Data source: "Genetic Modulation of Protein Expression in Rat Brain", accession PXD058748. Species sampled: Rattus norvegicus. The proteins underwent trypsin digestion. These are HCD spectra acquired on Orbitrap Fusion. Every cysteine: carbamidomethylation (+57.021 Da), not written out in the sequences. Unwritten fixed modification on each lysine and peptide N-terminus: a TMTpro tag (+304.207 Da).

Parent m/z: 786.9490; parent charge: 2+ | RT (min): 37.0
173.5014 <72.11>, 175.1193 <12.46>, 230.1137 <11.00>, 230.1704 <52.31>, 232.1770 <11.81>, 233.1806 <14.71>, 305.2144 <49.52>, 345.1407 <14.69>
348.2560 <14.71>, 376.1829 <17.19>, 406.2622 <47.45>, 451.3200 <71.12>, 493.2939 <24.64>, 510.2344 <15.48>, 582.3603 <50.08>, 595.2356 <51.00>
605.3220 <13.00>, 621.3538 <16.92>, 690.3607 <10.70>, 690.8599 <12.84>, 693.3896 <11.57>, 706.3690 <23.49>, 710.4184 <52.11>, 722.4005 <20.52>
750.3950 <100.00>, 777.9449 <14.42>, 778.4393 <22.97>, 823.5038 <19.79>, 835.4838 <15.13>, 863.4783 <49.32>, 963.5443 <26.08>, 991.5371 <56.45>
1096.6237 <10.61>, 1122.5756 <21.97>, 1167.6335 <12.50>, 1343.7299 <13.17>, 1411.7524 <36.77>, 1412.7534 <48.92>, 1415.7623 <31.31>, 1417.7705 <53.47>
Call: TSQEIQMK
Confidence: 0.50
Also possible: TSQELQMK (prob. 0.50)
Measured neutral mass: 1571.883 Da
Peak assignments under the best match: {"b4+": 750.3950, "y1+": 451.3200, "b6+": 991.5371, "y3+": 710.4184, "y2+": 582.3603, "intact tag": 305.2144, "b5+": 863.4783, "b1+": 406.2622, "a6+": 963.5443, "b2+": 493.2939, "p-NH3++": 778.4393, "b7+": 1122.5756, "a4+": 722.4005, "y4+": 823.5038, "b3+": 621.3538, "a5+": 835.4838, "internal SQE": 345.1407, "p-H2O++": 777.9449, "y7+": 1167.6335, "y3-NH3+": 693.3896}